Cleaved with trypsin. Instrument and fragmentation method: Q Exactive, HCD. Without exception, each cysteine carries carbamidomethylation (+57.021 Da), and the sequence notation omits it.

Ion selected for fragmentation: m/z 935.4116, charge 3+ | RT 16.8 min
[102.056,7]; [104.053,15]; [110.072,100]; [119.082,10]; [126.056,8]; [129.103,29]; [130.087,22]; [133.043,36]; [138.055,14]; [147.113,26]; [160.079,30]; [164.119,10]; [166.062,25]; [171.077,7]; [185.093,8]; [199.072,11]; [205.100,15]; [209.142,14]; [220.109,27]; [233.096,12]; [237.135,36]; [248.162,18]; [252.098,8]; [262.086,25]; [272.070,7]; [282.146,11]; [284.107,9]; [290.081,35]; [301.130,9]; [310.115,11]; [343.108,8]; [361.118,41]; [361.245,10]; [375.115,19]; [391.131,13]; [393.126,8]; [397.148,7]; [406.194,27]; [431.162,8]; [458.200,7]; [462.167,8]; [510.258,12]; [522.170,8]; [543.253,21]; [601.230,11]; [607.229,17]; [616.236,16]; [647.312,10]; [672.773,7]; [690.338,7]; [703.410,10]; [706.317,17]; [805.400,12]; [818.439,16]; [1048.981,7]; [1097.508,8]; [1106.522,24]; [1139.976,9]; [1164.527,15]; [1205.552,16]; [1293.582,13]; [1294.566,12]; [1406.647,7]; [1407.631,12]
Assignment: MTCEAPPSVEHGTTTPSSEVYHSGDK
ID confidence: fairly high
PTMs: only the fixed ones | Monoisotopic mass: 2803.2065 Da | Mass error: +2.3 ppm | Intensity explained: 52% | Backbone bonds with an ion: 10 of 25 | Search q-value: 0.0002 | Neutral mass: 2803.213 Da | Residues whose order the peaks leave open: M1-T2, P6-T13, P16-V20, S23-D25
Annotation:
[102.056,7] imm. E; [104.053,15] imm. M; [110.072,100] imm. H; [119.082,10] ?; [126.056,8] ?; [129.103,29] y1-H2O; [130.087,22] y1-NH3; [133.043,36] imm. C(cam); [138.055,14] ?; [147.113,26] y1; [160.079,30] ?; [164.119,10] ?; [166.062,25] ?; [171.077,7] ?; [185.093,8] ?; [199.072,11] ?; [205.100,15] a2; [209.142,14] ?; [220.109,27] ?; [233.096,12] b2; [237.135,36] ?; [248.162,18] ?; [252.098,8] ?; [262.086,25] ?; [272.070,7] ?; [282.146,11] int. PPS; [284.107,9] ?; [290.081,35] ?; [301.130,9] ?; [310.115,11] ?; [343.108,8] int. CEA-H2O; [361.118,41] int. CEA; [361.245,10] ?; [375.115,19] b3-H2O; [391.131,13] int. TCE; [393.126,8] b3; [397.148,7] int. HSGD; [406.194,27] y4; [431.162,8] ?; [458.200,7] ?; [462.167,8] int. TCEA; [510.258,12] int. PPSVE; [522.170,8] b4; [543.253,21] y5; [601.230,11] ?; [607.229,17] ?; [616.236,16] ?; [647.312,10] int. PPSVEH; [672.773,7] ?; [690.338,7] ?; [703.410,10] ?; [706.317,17] y6; [805.400,12] ?; [818.439,16] ?; [1048.981,7] y20-H2O(2+); [1097.508,8] y21-H2O(2+); [1106.522,24] y21(2+); [1139.976,9] ?; [1164.527,15] ?; [1205.552,16] y11; [1293.582,13] ?; [1294.566,12] ?; [1406.647,7] ?; [1407.631,12] y13